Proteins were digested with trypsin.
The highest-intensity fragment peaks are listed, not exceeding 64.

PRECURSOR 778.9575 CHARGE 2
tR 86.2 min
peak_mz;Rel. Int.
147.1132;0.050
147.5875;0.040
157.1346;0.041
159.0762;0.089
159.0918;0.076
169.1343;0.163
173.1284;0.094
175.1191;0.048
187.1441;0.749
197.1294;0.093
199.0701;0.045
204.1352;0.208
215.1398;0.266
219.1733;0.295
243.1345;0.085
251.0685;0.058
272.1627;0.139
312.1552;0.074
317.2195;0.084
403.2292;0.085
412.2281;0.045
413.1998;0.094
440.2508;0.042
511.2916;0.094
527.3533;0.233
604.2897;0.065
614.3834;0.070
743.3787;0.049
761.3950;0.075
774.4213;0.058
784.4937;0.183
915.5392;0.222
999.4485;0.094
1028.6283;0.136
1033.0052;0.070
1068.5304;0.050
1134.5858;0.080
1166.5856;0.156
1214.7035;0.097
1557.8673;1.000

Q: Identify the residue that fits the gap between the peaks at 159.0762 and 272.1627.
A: The distance between the peaks is 113.0865, which fits the residue mass of leucine or isoleucine (L/I), 113.0841.

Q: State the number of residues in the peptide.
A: It contains 16 residues.

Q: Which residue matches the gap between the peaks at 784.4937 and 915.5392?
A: Subtraction gives 131.0455, which matches the residue mass of methionine (M) (131.0405).

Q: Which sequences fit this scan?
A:
- SALASVIMGLSPILGK (99%)

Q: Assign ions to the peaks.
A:
- y1, 147.1132
- b2, 159.0762
- y2, 204.1352
- b3, 272.1627
- y3, 317.2195
- b6-H2O, 511.2916
- y5, 527.3533
- y6, 614.3834
- y8, 784.4937
- y9, 915.5392
- y10, 1028.6283
- y12, 1214.7035

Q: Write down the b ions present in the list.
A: b2 and b3.